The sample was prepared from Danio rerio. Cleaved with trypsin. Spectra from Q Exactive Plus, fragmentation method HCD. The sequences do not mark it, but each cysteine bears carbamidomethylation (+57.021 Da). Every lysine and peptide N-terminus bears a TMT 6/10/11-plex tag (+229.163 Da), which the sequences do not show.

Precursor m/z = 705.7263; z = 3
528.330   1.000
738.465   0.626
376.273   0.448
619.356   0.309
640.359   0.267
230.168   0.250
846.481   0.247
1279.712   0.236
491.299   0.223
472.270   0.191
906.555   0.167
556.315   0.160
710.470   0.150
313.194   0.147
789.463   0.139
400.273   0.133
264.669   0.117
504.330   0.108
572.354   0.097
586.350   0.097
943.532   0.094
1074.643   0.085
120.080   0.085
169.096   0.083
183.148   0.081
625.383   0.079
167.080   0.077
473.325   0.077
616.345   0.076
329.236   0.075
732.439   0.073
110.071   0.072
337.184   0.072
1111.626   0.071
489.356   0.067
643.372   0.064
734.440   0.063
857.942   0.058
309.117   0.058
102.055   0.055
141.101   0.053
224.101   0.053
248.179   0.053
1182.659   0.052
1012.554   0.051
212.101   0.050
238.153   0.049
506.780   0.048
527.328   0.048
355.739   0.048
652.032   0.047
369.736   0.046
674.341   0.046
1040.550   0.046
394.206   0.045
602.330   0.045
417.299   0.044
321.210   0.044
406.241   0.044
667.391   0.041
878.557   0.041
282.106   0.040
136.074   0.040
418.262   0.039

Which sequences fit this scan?
VAQPLPAVS(ph)PGGLQDK [0.99]

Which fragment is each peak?
376.273: y1 +K, 491.299: y2 +D, 619.356: y3 +Q, 732.439: y4 +L, 789.463: y5 +G, 846.481: y6 +G, 943.532: y7 +P, 472.270: y7^2+, 329.236: b1 +V, 400.273: b2 +A, 528.330: b3 +Q, 625.383: b4 +P, 738.465: b5 +L, 906.555: b7 +PA, 602.330: y3-17, 1012.554: y8-98, 506.780: y8-98^2+, 1111.626: y9-98, 556.315: y9-98^2+, 1182.659: y10-98, 1279.712: y11-98, 640.359: y11-98^2+, 1074.643: b9-98, 710.470: a5, 878.557: a7, 141.101: PA-28 internal, 169.096: PA internal, 212.101: PGG internal, 230.168: tag ion

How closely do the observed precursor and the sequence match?
With a calculated m/z of 705.7254, the error comes to +1.3 ppm.